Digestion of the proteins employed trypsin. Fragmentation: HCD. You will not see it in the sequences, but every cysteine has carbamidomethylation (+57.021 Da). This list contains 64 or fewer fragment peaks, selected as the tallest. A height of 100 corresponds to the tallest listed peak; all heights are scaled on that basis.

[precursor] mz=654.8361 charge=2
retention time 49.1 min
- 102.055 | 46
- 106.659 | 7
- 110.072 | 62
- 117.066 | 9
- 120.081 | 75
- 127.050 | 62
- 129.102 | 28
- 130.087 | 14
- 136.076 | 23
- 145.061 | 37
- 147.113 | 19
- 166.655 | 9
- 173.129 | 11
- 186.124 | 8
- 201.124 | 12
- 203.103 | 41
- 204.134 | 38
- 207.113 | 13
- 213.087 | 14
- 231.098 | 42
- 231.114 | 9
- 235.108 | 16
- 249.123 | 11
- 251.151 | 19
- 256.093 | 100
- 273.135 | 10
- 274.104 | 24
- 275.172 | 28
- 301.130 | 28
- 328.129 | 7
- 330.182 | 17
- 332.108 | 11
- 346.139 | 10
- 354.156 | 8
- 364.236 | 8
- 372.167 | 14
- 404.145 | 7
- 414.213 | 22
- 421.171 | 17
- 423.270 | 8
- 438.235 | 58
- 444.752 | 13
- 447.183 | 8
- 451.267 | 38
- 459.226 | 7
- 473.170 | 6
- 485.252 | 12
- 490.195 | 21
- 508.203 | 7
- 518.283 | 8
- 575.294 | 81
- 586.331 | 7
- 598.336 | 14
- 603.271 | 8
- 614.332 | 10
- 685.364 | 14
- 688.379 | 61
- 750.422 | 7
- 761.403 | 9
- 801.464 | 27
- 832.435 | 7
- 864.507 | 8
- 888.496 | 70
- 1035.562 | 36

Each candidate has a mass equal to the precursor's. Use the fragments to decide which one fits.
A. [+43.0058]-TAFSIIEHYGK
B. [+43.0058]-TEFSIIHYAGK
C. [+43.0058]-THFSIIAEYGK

Selected: B, [+43.0058]-TEFSIIHYAGK. b and y ions matched to peaks: 3 for A, 15 for B and 3 for C.

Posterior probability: 0.99
Annotation: 102.055 is Imm-E, 110.072 is Imm-H, 117.066 is a1, 120.081 is Imm-F, 129.102 is y1-H2O, 130.087 is y1-NH3, 136.076 is Imm-Y, 145.061 is b1, 147.113 is y1, 173.129 is internal SI-CO, 186.124 is y2-H2O, 201.124 is internal SI, 204.134 is y2, 207.113 is internal FS-CO, 235.108 is internal FS, 251.151 is internal IH, 256.093 is b2-H2O, 273.135 is internal HY-CO, 274.104 is b2, 275.172 is y3, 301.130 is internal HY, 364.236 is internal IIH, 372.167 is internal HYA, 414.213 is internal IHY, 421.171 is b3, 438.235 is y4, 444.752 is y8^2, 451.267 is internal SIIH, 485.252 is internal IHYA, 490.195 is b4-H2O, 508.203 is b4, 518.283 is y9^2, 575.294 is y5, 688.379 is y6, 801.464 is y7, 888.496 is y8, 1035.562 is y9